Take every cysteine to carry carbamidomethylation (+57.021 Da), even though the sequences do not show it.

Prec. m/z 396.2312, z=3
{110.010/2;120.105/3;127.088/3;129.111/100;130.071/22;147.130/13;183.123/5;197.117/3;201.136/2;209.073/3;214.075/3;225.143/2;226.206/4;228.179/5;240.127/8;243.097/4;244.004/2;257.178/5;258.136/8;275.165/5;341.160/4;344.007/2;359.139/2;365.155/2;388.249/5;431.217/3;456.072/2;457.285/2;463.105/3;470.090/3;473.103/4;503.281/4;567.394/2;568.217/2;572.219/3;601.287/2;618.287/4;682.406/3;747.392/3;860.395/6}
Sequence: VKVNKDDIQK, probability 0.90
Precursor mass error: +0.0 ppm | Bonds covered: 5 of 9 | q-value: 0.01 | Protein: Myosin-9 (Myh9, Q8VDD5) | Residues: 65-74 | Observed mass: 1185.672 Da | Stretches of unproven order: V1-K2, V3-K5, Q9-K10
Marked peaks: 275.17 = y2 +QK; 388.25 = y3 +I; 503.28 = y4 +D; 618.29 = y5 +D; 228.18 = b2 +VK; 258.14 = y2-NH3; 601.29 = y5-NH3

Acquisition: The sample originates from Mus musculus. The proteins had been digested by trypsin.